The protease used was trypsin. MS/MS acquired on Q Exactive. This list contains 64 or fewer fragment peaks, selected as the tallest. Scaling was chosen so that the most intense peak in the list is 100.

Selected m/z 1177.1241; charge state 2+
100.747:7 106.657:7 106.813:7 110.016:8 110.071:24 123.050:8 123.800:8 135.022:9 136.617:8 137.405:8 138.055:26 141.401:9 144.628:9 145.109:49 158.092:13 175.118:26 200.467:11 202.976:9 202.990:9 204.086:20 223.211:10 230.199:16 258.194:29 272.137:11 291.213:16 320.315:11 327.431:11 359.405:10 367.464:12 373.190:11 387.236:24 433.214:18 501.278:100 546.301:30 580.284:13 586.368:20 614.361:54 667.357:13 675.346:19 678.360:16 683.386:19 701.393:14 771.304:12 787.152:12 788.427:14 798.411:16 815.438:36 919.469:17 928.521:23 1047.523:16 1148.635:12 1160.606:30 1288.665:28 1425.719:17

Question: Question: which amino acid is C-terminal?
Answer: Arginine, written R.

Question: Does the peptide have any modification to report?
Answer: Yes. Mods: an iTRAQ 4-plex tag on the N-terminus.

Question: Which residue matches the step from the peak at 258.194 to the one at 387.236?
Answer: The interval measures 129.042 and matches glutamate (E), residue mass 129.043.

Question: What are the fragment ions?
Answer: H immonium 110.07, tag ion 145.11, y1-17 158.09, y1 175.12, a1 230.20, b1 258.19, y2-17 272.14, int. LQM 373.19, b2 387.24, y4 433.21, b3 501.28, y5 546.30, a4 586.37, b4 614.36, y6 675.35, b5-18 683.39, b5 701.39, y7 788.43, b6-17 798.41, b6 815.44, y8 919.47, b7 928.52, y9 1047.52, y10 1160.61, y11 1288.67, y12 1425.72

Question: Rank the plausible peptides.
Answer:
#1 (itraq4)-IENISNLHQLQMLELGSNR: 0.99

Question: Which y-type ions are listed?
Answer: y1, y4, y5, y6, y7, y8, y9, y10, y11 and y12.

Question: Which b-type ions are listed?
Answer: b1, b2, b3, b4, b5, b6 and b7.

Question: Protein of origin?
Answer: Protein phosphatase 1 regulatory subunit 7 (Ppp1r7, Q3UM45), residues 180 to 198.

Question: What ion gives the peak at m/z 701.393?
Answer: The peak at m/z 701.393 comes from b5, that is, the first 5 residues (IENIS), charge 1+.